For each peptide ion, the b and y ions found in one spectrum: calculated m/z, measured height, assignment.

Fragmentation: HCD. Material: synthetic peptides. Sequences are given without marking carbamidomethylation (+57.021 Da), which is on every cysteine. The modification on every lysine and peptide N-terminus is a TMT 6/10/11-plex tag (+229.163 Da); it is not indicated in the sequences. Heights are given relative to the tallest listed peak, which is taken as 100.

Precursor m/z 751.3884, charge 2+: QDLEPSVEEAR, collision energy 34
175.119;47% y1
246.156;100% y2
358.229;36% b1
375.199;28% y3
473.256;92% b2
504.241;3% y4
586.340;24% b3
603.310;3% y5
690.342;2% y6
715.382;93% b4
787.394;69% y7
812.435;2% b5
899.467;9% b6
916.437;8% y8
998.536;8% b7
1029.521;32% y9
1127.578;11% b8
1144.548;15% y10
1256.621;13% b9
1327.658;5% b10

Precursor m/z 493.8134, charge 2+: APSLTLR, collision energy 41
175.119;100% y1
288.203;11% y2
301.207;64% b1
343.713;2% y6++
389.251;5% y3
398.260;4% b2
485.292;57% b3
502.335;6% y4
589.367;8% y5
598.376;51% b4
686.420;57% y6
699.424;36% b5

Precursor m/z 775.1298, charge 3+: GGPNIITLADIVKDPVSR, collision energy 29
175.119;12% y1
262.151;2% y2
287.192;3% b1
344.213;5% b2
458.272;100% y4
515.316;2% y7++
555.309;17% b4
571.858;19% y8++
573.299;3% y5
629.372;3% y9++
664.890;1% y10++
668.393;20% b5
721.432;1% y11++
771.956;2% y12++
781.477;10% b6

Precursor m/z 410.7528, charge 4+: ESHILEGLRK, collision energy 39
266.692;1% y2++
292.156;29% b3++
348.698;6% b4++
351.745;30% y4++
359.213;41% b1
376.276;22% y1
398.922;2% y8+++
405.240;2% b5++
416.266;23% y5++
446.245;77% b2
469.761;2% b6++
472.808;100% y6++
498.272;2% b7++
529.350;46% y7++
583.304;57% b3
597.880;2% y8++
641.396;2% y9++
696.388;1% b4
831.525;1% y5

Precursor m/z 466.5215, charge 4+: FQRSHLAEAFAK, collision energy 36
224.160;2% y2++
295.835;3% b5+++
297.694;2% y3++
331.203;2% b3++
333.529;3% b6+++
357.208;4% b7+++
374.719;2% b4++
376.276;71% y1
400.223;6% b8+++
423.902;3% b9+++
443.248;61% b5++
447.313;96% y2
499.790;28% b6++
535.309;35% b7++
594.381;18% y3
599.830;100% b8++
601.840;1% y9++
635.349;38% b9++
665.418;5% y4
708.883;3% b10++
748.430;1% b4
794.461;1% y5
885.489;3% b5